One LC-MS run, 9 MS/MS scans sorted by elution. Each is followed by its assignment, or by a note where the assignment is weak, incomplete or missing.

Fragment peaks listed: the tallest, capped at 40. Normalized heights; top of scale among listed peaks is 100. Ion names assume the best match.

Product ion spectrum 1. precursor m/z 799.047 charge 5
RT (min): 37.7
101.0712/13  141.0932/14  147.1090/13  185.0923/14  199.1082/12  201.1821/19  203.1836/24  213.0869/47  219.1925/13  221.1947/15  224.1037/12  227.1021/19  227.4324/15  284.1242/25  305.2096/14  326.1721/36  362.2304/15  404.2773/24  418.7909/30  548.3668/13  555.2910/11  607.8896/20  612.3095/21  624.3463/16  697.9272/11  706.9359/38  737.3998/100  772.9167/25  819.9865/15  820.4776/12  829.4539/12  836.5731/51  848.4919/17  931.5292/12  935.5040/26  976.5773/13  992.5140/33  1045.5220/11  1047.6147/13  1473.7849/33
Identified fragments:
- y11++, 737.3998
- b2, 836.5731
- int PD, 213.0869
- b8++, 706.9359
- y11, 1473.7849
- b2++, 418.7909
- y15++, 935.5040
- y12++, 772.9167
- int PEG, 284.1242
- b1, 404.2773
- b6++, 607.8896
- int PE, 227.1021
- b11++, 848.4919
- y9++, 624.3463
- b10++, 819.9865
- whole tag, 305.2096
- int PS, 185.0923
- y2, 548.3668
- y6, 976.5773
- y7, 1047.6147
- immonium Q, 101.0712
- int PT, 199.1082
- b13-H2O++, 931.5292
- y13++, 829.4539
- b8-H2O++, 697.9272
Match: [iTRAQ8plex]-VK[iTRAQ8plex]PPPSPTPEGPSLQPDLAPEEAAGSQRPK[iTRAQ8plex] selected as M+1
Confidence: highly likely, 90%
Elemental formula: C156[13C]21H289N46[15N]3O54 | Monoisotopic mass: 3989.1990 Da | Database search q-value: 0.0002

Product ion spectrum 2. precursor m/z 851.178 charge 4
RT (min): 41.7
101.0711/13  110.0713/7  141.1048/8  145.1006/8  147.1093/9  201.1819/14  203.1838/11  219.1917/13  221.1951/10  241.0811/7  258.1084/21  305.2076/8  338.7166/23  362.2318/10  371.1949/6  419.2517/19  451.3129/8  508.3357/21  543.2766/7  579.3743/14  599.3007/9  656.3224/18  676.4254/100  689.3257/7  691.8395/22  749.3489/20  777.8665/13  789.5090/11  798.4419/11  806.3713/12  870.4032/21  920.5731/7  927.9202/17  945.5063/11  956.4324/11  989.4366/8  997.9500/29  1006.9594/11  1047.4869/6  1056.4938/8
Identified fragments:
- y4, 676.4254
- b18-NH3++, 997.9500
- y4++, 338.7166
- b11++, 691.8395
- b15++, 870.4032
- int QE, 258.1084
- y2, 508.3357
- b12++, 749.3489
- b2, 419.2517
- b10++, 656.3224
- y3, 579.3743
- immonium Q, 101.0711
- b13++, 777.8665
- b14++, 806.3713
- b7, 945.5063
- b6, 798.4419
- y5, 789.5090
- b1, 362.2318
- b9++, 599.3007
- y1, 451.3129
- immonium H, 110.0713
- b19-NH3++, 1047.4869
Match: [iTRAQ8plex]-GGPPGQFHDNAN[Deamidated]GGQNGTVQEIMIPAGK[iTRAQ8plex] selected as M+1
Confidence: highly likely, 90%
Elemental formula: C132[13C]14H230N42[15N]2O47S | Monoisotopic mass: 3399.7091 Da

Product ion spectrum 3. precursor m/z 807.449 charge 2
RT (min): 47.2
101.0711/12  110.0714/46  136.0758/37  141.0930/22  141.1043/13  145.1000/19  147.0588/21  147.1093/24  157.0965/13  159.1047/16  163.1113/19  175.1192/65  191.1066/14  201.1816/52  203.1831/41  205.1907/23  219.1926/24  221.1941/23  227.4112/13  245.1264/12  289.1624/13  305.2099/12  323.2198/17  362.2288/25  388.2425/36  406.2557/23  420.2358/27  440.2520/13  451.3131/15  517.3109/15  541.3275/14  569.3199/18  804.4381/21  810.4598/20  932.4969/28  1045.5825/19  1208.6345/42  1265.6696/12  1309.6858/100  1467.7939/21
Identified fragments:
- y1, 175.1192
- y10, 1208.6345
- immonium Y, 136.0758
- y8, 932.4969
- b1, 406.2557
- y7, 804.4381
- b4, 810.4598
- y9, 1045.5825
- b2, 569.3199
- y5, 517.3109
- a2, 541.3275
- immonium Q, 101.0711
- whole tag, 305.2099
- y2-NH3, 245.1264
Match: [iTRAQ8plex]-TYIQC[Propionamide]IAAISR
Confidence: more likely than not, 70%
Alternative assignments: other, less likely, 30%

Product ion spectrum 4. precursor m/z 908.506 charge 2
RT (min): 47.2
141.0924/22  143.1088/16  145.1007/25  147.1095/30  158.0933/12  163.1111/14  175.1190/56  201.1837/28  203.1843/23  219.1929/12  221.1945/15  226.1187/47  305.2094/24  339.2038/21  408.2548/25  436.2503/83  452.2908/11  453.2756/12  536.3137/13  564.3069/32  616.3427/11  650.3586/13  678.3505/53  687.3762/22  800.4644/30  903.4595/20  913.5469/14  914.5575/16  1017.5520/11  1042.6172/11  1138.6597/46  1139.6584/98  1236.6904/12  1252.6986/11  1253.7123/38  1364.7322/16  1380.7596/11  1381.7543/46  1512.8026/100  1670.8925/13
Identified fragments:
- b1, 436.2503
- y1, 175.1190
- b3, 678.3505
- int PQ, 226.1187
- y10, 1138.6597
- b9-H2O, 1253.7123
- b2, 564.3069
- y7, 800.4644
- a1, 408.2548
- y6, 687.3762
- int PQI, 339.2038
- b5, 903.4595
- y8 13C, 914.5575
- y8, 913.5469
- a2, 536.3137
- a3, 650.3586
- y1-NH3, 158.0933
- y11, 1252.6986
- y5, 616.3427
- y12, 1380.7596
Match: [iTRAQ8plex]-MQNPQILAALQER
Confidence: almost certain, 99%
Elemental formula: C71[13C]7H134N23[15N]O23S | Monoisotopic mass: 1814.9980 Da | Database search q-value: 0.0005 | Termini: one end was not made by the enzyme

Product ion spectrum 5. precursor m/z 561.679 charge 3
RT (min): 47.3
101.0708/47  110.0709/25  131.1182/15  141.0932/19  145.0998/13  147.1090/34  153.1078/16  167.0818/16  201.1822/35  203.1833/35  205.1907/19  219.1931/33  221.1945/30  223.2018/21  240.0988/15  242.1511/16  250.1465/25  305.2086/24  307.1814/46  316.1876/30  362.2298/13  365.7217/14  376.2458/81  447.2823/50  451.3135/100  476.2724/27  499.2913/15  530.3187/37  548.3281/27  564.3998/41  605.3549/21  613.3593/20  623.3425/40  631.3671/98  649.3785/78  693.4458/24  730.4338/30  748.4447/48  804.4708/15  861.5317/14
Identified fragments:
- y1, 451.3135
- b4-H2O, 631.3671
- b1, 376.2458
- b4, 649.3785
- b2, 447.2823
- b5, 748.4447
- immonium Q, 101.0708
- y2, 564.3998
- b3-H2O, 530.3187
- b5-H2O, 730.4338
- b3, 548.3281
- y3, 693.4458
- whole tag, 305.2086
- y4-NH3, 804.4708
- b6, 861.5317
Match: [iTRAQ8plex]-AATTVLQELK[iTRAQ8plex] selected as M+1
Confidence: almost certain, 98%
Elemental formula: C61[13C]14H132N18[15N]2O22 | Monoisotopic mass: 1681.0235 Da | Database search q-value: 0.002

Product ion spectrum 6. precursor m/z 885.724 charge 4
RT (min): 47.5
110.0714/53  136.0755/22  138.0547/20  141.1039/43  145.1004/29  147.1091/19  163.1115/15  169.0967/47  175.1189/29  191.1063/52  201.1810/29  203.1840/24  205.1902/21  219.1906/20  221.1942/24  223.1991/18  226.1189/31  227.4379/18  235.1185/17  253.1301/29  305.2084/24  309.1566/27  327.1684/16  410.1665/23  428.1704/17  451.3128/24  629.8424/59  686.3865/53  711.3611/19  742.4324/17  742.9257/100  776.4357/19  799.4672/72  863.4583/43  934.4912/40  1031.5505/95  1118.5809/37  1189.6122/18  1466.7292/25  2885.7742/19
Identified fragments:
- b8++, 742.9257
- y10, 1031.5505
- b9++, 799.4672
- b6++, 629.8424
- b7++, 686.3865
- int PA, 169.0967
- y8, 863.4583
- y9, 934.4912
- y11, 1118.5809
- int PAG, 226.1189
- y1, 175.1189
- b4, 711.3611
- y7, 776.4357
- y12, 1189.6122
- int GTPA, 327.1684
Match: [iTRAQ8plex]-SFGDK[iTRAQ8plex]DLILPN[Deamidated]GGTPAGTASPASSSSLLNR
Confidence: more likely than not, 80%
Alternative assignments: [iTRAQ8plex]-SFGDK[iTRAQ8plex]DLILPNGGTPAGTASPASSSSLLNR selected as M+1, less likely, 10%
The extra dalton could be deamidation or an isotope peak.

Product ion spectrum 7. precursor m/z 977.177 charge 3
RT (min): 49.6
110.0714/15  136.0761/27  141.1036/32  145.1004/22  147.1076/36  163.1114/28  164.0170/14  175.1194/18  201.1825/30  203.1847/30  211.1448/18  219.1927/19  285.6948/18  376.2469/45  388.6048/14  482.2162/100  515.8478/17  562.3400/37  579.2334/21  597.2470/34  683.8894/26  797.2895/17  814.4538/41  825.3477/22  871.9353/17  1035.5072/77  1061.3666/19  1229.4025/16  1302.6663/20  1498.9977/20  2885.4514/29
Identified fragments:
- y3, 482.2162
- y8, 1035.5072
- b1, 376.2469
- b9++, 814.4538
- b5++, 562.3400
- y4, 597.2470
- b7++, 683.8894
- y6, 825.3477
- y4-H2O, 579.2334
- y11, 1302.6663
- y1, 175.1194
- int PL, 211.1448
Match: [iTRAQ8plex]-ALSK[iTRAQ8plex]DQDFNPAVPLVEN[Deamidated]FC[Carbamidomethyl]R
Confidence: highly likely, 90%
Elemental formula: C116[13C]14H205N33[15N]2O39S | Monoisotopic mass: 2928.5265 Da | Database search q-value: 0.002

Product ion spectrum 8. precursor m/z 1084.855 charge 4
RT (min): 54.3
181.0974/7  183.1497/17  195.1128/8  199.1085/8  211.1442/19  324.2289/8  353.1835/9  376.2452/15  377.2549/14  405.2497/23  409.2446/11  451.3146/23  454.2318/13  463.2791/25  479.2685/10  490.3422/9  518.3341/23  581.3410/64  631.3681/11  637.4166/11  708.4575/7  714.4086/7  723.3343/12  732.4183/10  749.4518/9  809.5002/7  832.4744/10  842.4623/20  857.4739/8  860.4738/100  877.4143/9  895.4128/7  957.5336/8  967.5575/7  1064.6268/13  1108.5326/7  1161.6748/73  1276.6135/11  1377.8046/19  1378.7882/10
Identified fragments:
- b6, 860.4738
- y9, 1161.6748
- y9++, 581.3410
- b2, 463.2791
- y1, 451.3146
- y5++, 405.2497
- int PPPLL, 518.3341
- b6-H2O, 842.4623
- int PL, 211.1442
- b11, 1377.8046
- int PL-CO, 183.1497
- b1, 376.2452
- y8, 1064.6268
- y3, 637.4166
- b4, 631.3681
- int PTPL, 409.2446
- b5, 732.4183
- a6, 832.4744
- int PPSA, 353.1835
- int PLL, 324.2289
- int PT, 199.1085
- int PP, 195.1128
- b7, 957.5336
- y7, 967.5575
- y4, 708.4575
- b5-H2O, 714.4086
- int PT-H2O, 181.0974
- y5, 809.5002
Match: [iTRAQ8plex]-ASPATQPPPLLPPSATGPDATVGGPAPTPLLPPSATASVK[iTRAQ8plex] selected as M+1
Confidence: highly likely, 90%
Elemental formula: C182[13C]14H320N48[15N]2O59 | Monoisotopic mass: 4334.3987 Da | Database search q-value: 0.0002

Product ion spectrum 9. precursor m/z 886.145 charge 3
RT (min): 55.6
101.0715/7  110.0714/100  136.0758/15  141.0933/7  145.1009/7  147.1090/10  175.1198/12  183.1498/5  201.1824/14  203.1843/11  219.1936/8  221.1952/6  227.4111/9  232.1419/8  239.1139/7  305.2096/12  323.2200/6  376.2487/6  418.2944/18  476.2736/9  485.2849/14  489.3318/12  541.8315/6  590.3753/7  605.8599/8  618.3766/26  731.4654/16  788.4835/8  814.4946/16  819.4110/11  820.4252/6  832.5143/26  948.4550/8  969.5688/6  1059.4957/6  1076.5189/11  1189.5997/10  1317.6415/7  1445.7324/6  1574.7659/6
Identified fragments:
- immonium H, 110.0714
- b5, 832.5143
- b3, 618.3766
- b1, 418.2944
- b5-H2O, 814.4946
- b4, 731.4654
- b6++, 485.2849
- y1, 175.1198
- b2, 489.3318
- y7, 819.4110
- y9, 1076.5189
- y10, 1189.5997
- y4, 476.2736
- y2, 232.1419
- b8++, 605.8599
- y8, 948.4550
- immonium Q, 101.0715
- a3, 590.3753
- int TH, 239.1139
- y11, 1317.6415
- b7++, 541.8315
- y12, 1445.7324
- b6, 969.5688
- y9-NH3, 1059.4957
Match: [iTRAQ8plex]-IAEITHLQQQLQESQQMLGR selected as M+1
Confidence: almost certain, 98%
Elemental formula: C106[13C]7H191N34[15N]O36S | Monoisotopic mass: 2654.4117 Da | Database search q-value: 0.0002

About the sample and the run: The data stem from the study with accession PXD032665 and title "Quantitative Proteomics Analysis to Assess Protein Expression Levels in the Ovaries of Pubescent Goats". Biological source: Capra hircus. Experimental condition: strain: Anhui white goat; material: ovary; itraq mix: prepubertal and pubertal ovaries. The protease used was trypsin. Instrument: Q Exactive HF.